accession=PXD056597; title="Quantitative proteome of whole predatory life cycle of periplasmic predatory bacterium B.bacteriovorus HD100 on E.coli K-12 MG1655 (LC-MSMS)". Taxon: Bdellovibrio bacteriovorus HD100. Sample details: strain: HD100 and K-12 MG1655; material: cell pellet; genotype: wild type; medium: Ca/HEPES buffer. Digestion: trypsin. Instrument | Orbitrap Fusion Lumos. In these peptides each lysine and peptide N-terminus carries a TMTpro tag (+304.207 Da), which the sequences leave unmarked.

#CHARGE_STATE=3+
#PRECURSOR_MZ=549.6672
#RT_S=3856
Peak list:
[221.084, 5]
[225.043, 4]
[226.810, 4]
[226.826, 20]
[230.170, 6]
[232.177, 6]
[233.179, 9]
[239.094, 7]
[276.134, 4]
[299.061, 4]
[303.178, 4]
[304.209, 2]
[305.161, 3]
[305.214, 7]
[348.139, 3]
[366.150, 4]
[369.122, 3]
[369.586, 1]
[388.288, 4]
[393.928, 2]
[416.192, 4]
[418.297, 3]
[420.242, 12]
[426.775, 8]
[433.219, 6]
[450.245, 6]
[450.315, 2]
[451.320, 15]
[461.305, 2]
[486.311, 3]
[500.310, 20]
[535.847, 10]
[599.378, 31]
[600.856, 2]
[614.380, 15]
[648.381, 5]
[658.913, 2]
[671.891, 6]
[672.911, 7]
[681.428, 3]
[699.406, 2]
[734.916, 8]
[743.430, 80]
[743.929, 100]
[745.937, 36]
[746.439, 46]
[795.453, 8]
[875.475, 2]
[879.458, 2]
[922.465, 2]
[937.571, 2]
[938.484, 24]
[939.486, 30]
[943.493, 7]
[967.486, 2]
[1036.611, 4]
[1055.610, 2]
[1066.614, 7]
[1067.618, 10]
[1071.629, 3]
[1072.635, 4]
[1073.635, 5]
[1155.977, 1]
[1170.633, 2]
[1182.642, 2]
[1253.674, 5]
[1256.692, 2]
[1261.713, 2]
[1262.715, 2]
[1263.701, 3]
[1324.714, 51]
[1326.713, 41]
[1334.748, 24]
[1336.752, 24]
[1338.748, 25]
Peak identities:
599.378 b5^2
500.310 b3^2
614.380 y7^2
420.242 b1
795.453 y6
426.775 b2^2
672.911 b6^2
305.214 cleaved tag
450.245 y3
433.219 y3-NH3
648.381 y5
303.178 y2
Sequence: DKFVVFQR
Assignment confidence: 90%
Modified residues: only the fixed ones
Chemical formula: C65[13C]14H125N15[15N]4O18
Precursor mass error: -0.2 ppm
Cleavages seen: 5 of 7
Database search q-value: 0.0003
From protein: Glucose-6-phosphate isomerase (pgi, Q6MPU9)
Species: Bdellovibrio bacteriovorus